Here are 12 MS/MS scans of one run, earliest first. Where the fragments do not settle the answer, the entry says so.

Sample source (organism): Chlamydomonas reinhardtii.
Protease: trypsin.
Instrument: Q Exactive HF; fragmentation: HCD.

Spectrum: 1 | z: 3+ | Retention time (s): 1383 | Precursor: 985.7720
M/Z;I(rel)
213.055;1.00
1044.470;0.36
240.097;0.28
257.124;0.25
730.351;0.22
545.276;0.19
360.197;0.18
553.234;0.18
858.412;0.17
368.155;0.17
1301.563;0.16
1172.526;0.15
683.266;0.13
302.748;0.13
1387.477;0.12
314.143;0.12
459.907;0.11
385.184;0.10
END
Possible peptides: {"QQQQGQQQQEGQQQEQGEQGQGQGQR isolated at M+2": 0.35, "QQQQGQQ[Deamidated]QQEGQQQEQGEQGQGQGQR isolated at M+1": 0.05, "QQQQGQQQ[Deamidated]QEGQQQEQGEQGQGQGQR isolated at M+1": 0.05, "QQQQGQQQQ[Deamidated]EGQQQEQGEQGQGQGQR isolated at M+1": 0.05, "other": 0.50}
Either deamidation, or the instrument picked a heavier isotope.
Observed mass: 2954.294 Da (M+2 peak)
Assignments, taking the likeliest candidate: 240.097 -> b2-NH3 | 257.124 -> b2 | 314.143 -> QQG internal | 360.197 -> y3 | 368.155 -> b3-NH3 | 385.184 -> b3 | 545.276 -> y5 | 553.234 -> b5-NH3 | 730.351 -> y7 | 858.412 -> y8 | 1044.470 -> y10 | 1172.526 -> y11 | 1301.563 -> y12

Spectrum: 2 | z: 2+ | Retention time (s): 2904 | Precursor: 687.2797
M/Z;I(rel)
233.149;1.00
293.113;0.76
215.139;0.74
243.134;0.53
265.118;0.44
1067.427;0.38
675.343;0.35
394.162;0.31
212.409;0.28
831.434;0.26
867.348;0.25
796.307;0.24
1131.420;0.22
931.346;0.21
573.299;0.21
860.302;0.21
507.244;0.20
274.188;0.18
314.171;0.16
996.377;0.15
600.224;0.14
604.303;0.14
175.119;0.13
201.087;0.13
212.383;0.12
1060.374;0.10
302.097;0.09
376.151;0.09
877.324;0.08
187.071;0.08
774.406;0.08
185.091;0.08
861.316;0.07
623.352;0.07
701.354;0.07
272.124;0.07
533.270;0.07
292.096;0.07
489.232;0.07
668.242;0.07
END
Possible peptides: {"LEAEAGAGEAM[Oxidation]DTA plus a sodium ion in place of a proton (+21.982 Da), site not determined": 0.40, "other": 0.60}
Observed mass: 1372.545 Da
Assignments: 215.139 -> a2 | 243.134 -> b2 | 272.124 -> AEA internal | 314.171 -> b3 | 796.307 -> y9-CH4SO | 860.302 -> y9 | 867.348 -> y10-CH4SO | 931.346 -> y10 | 1060.374 -> y11 | 1067.427 -> y12-CH4SO | 1131.420 -> y12

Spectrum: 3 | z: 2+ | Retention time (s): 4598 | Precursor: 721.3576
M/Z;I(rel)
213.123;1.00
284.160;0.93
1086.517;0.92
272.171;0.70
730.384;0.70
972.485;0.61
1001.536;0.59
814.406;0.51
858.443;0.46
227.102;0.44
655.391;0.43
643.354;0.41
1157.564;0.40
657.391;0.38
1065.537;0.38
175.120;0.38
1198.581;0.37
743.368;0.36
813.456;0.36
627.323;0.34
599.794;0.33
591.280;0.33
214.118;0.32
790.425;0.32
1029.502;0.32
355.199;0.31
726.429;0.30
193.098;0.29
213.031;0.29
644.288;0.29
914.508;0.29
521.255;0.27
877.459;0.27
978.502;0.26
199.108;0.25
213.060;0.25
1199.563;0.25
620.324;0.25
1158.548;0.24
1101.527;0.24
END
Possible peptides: {"GVGYSTSGLVAQM[Oxidation]R": 0.90}
Mods: oxidation on M13 | Mass error: -1.7 ppm | Observed mass: 1440.701 Da
Assignments: 175.120 -> y1 | 214.118 -> b3 | 521.255 -> y4 | 620.324 -> y5 | 726.429 -> y7-CH4SO | 790.425 -> y7 | 813.456 -> y8-CH4SO | 877.459 -> y8 | 914.508 -> y9-CH4SO | 978.502 -> y9 | 1001.536 -> y10-CH4SO | 1065.537 -> y10

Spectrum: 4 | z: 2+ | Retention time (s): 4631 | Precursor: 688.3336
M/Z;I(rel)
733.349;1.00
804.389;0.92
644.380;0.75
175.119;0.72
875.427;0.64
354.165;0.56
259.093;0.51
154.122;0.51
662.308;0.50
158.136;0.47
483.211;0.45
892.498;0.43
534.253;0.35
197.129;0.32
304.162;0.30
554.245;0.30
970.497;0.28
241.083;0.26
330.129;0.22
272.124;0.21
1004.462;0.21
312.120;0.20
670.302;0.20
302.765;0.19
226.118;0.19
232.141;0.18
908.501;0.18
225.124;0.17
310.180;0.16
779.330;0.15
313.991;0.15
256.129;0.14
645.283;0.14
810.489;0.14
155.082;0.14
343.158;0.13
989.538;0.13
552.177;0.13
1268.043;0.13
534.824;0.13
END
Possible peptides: {"QLEEAAAQTEER isolated at M+1": 0.90, "Q[Deamidated]LEEAAAQTEER": 0.10}
Either deamidation, or the instrument picked a heavier isotope.
Mods: none | Observed mass: 1374.653 Da (M+1 peak)
Assignments, taking the likeliest candidate: 175.119 -> y1 | 225.124 -> b2-NH3 | 241.083 -> EE-H2O internal | 259.093 -> EE internal | 272.124 -> EAA internal | 304.162 -> y2 | 312.120 -> EEA-H2O internal | 330.129 -> EEA internal | 354.165 -> b3-NH3 | 483.211 -> b4-NH3 | 534.253 -> y4 | 554.245 -> b5-NH3 | 645.283 -> y5-NH3 | 662.308 -> y5 | 733.349 -> y6 | 804.389 -> y7 | 875.427 -> y8 | 1004.462 -> y9

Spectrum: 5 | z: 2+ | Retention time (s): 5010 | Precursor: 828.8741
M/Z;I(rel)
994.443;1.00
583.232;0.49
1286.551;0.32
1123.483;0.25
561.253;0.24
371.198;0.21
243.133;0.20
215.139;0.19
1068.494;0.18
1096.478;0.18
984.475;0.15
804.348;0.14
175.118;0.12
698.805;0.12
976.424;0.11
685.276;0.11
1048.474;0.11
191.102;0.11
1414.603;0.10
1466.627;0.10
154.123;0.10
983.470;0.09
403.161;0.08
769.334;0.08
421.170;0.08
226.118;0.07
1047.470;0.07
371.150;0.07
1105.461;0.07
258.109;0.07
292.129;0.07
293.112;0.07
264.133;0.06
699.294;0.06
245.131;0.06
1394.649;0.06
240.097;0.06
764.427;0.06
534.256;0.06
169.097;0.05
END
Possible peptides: {"LEQYEPQSVPSADTA + a sodium ion in place of a proton (+21.982 Da) (site open)": 0.40, "other": 0.60}
Observed mass: 1655.734 Da
Assignments: 191.102 -> y2 | 215.139 -> a2 | 243.133 -> b2 | 371.198 -> b3 | 403.161 -> EQY-H2O internal | 421.170 -> EQY internal | 534.256 -> b4 | 561.253 -> y6 | 685.276 -> b5 | 1068.494 -> a9 | 1096.478 -> b9 | 1105.461 -> y11-H2O | 1123.483 -> y11 | 1286.551 -> y12 | 1414.603 -> y13 | 1466.627 -> b13

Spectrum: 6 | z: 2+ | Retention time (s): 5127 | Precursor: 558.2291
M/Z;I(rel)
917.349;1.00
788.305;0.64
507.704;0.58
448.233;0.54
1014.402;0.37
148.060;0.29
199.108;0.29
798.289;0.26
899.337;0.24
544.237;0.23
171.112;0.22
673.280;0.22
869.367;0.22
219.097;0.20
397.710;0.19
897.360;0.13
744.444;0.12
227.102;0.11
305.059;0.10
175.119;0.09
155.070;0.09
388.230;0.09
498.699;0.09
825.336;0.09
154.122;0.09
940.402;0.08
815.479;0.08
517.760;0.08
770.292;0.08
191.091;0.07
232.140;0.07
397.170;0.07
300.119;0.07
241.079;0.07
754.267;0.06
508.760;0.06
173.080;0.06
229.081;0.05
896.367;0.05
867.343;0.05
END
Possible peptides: unknown
Observed mass: 1114.444 Da

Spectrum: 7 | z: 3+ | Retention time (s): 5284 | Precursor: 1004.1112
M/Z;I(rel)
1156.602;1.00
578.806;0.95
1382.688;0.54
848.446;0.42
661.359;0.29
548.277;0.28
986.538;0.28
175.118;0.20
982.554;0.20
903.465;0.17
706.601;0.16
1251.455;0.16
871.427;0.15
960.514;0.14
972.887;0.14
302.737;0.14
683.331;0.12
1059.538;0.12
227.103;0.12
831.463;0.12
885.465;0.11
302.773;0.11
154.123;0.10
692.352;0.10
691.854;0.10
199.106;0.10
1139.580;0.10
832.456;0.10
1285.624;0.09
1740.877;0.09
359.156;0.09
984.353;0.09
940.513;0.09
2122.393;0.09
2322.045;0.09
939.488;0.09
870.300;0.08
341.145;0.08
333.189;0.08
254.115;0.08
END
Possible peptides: {"DGNGGGSEGSGSGYSPSSSPEPGGNGLLSQSAR isolated at M+1": 0.80, "DGN[Deamidated]GGGSEGSGSGYSPSSSPEPGGNGLLSQSAR": 0.10}
Either deamidation, or the instrument picked a heavier isotope.
Observed mass: 3009.312 Da (M+1 peak)
Assignments, taking the likeliest candidate: 175.118 -> y1 | 199.106 -> PE-CO internal | 227.103 -> PE internal | 333.189 -> y3 | 341.145 -> EPGG internal | 359.156 -> SPSS internal | 548.277 -> y5 | 578.806 -> y12(2+) | 661.359 -> y6 | 683.331 -> y14-NH3(2+) | 691.854 -> y14(2+) | 692.352 -> y14(2+) 13C | 831.463 -> y8 | 1059.538 -> y11 | 1139.580 -> y12-NH3 | 1156.602 -> y12 | 1251.455 -> b15-H2O | 1382.688 -> y14

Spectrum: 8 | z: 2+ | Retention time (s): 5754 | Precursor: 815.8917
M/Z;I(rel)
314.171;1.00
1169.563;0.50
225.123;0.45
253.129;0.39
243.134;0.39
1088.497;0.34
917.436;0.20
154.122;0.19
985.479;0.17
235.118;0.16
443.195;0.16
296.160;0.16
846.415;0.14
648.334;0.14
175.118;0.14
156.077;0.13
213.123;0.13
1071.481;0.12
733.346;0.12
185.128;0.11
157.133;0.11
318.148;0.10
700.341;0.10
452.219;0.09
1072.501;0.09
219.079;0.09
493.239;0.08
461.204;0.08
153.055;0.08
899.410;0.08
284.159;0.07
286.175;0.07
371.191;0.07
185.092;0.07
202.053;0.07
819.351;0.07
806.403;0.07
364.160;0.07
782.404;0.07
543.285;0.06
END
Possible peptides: {"AIADATPTAPQLPDNN plus a sodium ion in place of a proton (+21.982 Da), site not determined": 0.40, "other": 0.60}
Observed mass: 1629.769 Da
Assignments: 157.133 -> a2 | 185.128 -> b2 | 371.191 -> b4 | 819.351 -> y7 | 1071.481 -> y10-NH3 | 1088.497 -> y10

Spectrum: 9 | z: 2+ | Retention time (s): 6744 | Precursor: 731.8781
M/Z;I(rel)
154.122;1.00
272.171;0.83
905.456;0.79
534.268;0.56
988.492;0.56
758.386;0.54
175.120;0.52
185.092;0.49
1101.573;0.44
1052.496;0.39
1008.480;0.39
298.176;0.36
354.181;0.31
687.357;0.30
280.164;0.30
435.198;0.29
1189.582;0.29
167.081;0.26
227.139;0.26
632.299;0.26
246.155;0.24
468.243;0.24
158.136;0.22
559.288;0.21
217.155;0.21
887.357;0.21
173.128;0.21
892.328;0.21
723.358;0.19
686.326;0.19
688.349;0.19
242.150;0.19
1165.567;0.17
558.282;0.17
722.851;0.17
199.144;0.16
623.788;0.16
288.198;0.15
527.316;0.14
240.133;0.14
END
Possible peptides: {"PSILM[Oxidation]FAQQQQR": 0.99}
Mods: oxidation on M5 | Mass error: +1.2 ppm | Observed mass: 1461.742 Da
Assignments: 167.081 -> b2-H2O | 175.120 -> y1 | 185.092 -> b2 | 280.164 -> b3-H2O | 298.176 -> b3 | 559.288 -> y4 | 687.357 -> y5 | 723.358 -> precursor-NH3(2+) | 758.386 -> y6 | 905.456 -> y7 | 988.492 -> y8-CH4SO | 1052.496 -> y8 | 1101.573 -> y9-CH4SO | 1165.567 -> y9

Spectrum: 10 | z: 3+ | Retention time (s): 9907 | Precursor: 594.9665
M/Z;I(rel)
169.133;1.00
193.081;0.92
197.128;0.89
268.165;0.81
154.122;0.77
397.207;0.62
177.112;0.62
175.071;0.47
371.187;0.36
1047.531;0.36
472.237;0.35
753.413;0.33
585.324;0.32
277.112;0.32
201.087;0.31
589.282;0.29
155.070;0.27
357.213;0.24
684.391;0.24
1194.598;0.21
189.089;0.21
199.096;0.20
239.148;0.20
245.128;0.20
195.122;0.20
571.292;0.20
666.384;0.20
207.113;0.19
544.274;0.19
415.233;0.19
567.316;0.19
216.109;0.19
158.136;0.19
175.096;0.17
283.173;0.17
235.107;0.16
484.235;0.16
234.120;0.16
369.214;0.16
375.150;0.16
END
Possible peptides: {"LTGK[Butyryl]DVSFEFPVAESS": 0.40, "other": 0.60}
Observed mass: 1781.878 Da
Assignments: 175.071 -> y2-H2O | 193.081 -> y2 | 197.128 -> b2-H2O | 268.165 -> PVA internal | 357.213 -> TGK[Butyryl] internal | 375.150 -> y4-H2O | 397.207 -> PVAE internal | 415.233 -> FPVA internal | 472.237 -> TGK[Butyryl]D internal | 567.316 -> b5-H2O | 585.324 -> b5 | 589.282 -> y6 | 666.384 -> b6-H2O | 684.391 -> b6 | 753.413 -> b7-H2O | 1047.531 -> b9 | 1194.598 -> b10

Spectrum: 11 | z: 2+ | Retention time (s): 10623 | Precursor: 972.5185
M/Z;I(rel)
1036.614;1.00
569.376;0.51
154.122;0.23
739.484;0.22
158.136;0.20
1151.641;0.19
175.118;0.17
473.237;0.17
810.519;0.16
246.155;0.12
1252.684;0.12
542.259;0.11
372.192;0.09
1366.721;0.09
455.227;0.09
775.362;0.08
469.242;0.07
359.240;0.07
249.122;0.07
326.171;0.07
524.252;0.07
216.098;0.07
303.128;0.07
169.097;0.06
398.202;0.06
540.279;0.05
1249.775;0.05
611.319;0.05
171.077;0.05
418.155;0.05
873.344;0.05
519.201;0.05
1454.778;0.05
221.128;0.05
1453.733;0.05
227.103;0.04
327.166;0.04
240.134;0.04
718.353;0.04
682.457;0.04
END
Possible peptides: {"QLFTSNTDPEAGLPLLAR isolated at M+1": 0.95}
Mods: none | Observed mass: 1943.022 Da (M+1 peak)
Assignments: 175.118 -> y1 | 216.098 -> NT internal | 221.128 -> FT-CO internal | 227.103 -> PE internal | 246.155 -> y2 | 249.122 -> FT internal | 303.128 -> TSN internal | 359.240 -> y3 | 372.192 -> b3-NH3 | 418.155 -> SNTD internal | 473.237 -> b4-NH3 | 569.376 -> y5 | 682.457 -> y6 | 739.484 -> y7 | 775.362 -> b7-NH3 | 810.519 -> y8 | 1036.614 -> y10 | 1151.641 -> y11 | 1252.684 -> y12 | 1366.721 -> y13

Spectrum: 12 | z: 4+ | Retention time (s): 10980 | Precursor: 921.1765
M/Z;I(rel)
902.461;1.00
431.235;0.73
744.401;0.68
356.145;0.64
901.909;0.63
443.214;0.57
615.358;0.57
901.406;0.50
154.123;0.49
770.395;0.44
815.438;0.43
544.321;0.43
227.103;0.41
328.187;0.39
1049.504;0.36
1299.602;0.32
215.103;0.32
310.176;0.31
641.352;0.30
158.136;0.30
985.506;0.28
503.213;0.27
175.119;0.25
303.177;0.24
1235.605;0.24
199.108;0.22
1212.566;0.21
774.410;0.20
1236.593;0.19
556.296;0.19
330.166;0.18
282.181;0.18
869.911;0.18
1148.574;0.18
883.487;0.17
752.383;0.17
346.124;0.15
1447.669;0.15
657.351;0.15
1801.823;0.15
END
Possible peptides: {"MATIDKEIFDDSTEDALPEEFSYMSAEAIQQR isolated at M+1": 0.90}
Mods: none | Observed mass: 3680.677 Da (M+1 peak)
Assignments: 175.119 -> y1 | 282.181 -> ALP internal | 303.177 -> y2 | 330.166 -> TID internal | 346.124 -> TED internal | 356.145 -> PEE internal | 431.235 -> y3 | 503.213 -> PEEF internal | 544.321 -> y4 | 615.358 -> y5 | 744.401 -> y6 | 815.438 -> y7 | 902.461 -> b8